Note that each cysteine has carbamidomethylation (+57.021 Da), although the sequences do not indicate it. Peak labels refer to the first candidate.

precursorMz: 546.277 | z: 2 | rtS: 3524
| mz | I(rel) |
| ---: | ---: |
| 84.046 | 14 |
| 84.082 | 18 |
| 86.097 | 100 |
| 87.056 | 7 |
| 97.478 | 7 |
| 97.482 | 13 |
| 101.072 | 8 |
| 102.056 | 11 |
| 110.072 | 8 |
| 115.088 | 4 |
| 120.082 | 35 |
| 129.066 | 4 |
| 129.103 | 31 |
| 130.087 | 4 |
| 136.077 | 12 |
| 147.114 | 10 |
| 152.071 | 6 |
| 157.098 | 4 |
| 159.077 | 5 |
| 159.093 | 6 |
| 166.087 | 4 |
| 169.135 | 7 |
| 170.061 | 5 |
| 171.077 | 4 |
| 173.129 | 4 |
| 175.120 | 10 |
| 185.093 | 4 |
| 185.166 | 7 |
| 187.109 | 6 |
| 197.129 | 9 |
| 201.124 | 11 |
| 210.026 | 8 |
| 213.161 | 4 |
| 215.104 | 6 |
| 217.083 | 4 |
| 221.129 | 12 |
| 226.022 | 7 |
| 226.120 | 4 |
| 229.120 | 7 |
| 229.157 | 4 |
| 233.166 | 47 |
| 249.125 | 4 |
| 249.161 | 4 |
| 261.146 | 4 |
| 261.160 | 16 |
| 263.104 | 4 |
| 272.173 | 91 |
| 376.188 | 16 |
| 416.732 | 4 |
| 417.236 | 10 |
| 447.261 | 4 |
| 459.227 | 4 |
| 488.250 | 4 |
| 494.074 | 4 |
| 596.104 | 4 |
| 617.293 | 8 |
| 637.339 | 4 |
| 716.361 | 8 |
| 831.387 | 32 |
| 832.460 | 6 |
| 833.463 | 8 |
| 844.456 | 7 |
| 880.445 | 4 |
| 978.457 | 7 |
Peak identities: 175.120 = y1 +R, 272.173 = y2 +P, 488.250 = y4 +TD, 617.293 = y5 +E, 716.361 = y6 +V, 831.387 = y7 +D, 978.457 = y8 +F, 261.160 = b2 +IF, 376.188 = b3 +D, 233.166 = a2, 187.109 = internal DV-CO, 201.124 = internal VE-CO, 215.104 = internal DV, 217.083 = internal TD, 229.120 = internal VE, 263.104 = internal FD, 84.046 = E-H2O immonium, 86.097 = L/I immonium, 102.056 = E immonium, 120.082 = F immonium
Candidate: IFDVETDPR
Confidence in the match: high
Chemical formula: C48H74N12O17 | Cleavages seen: 7 of 8 | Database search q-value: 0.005 | Termini: one end was not made by the enzyme | Residues the ladder does not order: T6-D7

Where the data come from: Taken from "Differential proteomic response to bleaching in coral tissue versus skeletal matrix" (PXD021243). Sample conditions: organism: Montipora capitata; material: skeletal matrix; treatment: non-bleached. Protease for the digest: trypsin. Fragmentation: HCD; instrument: Q Exactive.